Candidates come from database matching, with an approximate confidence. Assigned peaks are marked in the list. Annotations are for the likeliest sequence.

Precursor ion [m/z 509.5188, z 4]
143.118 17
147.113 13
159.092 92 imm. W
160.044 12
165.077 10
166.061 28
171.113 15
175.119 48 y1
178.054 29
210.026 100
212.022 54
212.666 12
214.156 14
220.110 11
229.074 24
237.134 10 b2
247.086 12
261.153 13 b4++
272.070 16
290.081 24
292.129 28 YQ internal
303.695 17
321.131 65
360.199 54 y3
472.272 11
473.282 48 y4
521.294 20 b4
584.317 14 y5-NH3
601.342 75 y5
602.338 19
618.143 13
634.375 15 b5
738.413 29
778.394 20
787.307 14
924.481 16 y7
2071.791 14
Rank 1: VHRQLWYQWHQIANR
Reliability: 99%
Other candidates: none close
Mods: none; Theoretical neutral mass: 2034.0449 Da; Mass error: +0.6 ppm; Share of listed intensity explained: 42%; Bonds covered: 8 of 14; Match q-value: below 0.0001

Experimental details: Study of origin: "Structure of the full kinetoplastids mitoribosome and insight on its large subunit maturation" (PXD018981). The study's record names Leishmania tarentolae and Trypanosoma cruzi cruzi. enzyme=trypsin. Measured on Q Exactive (HCD).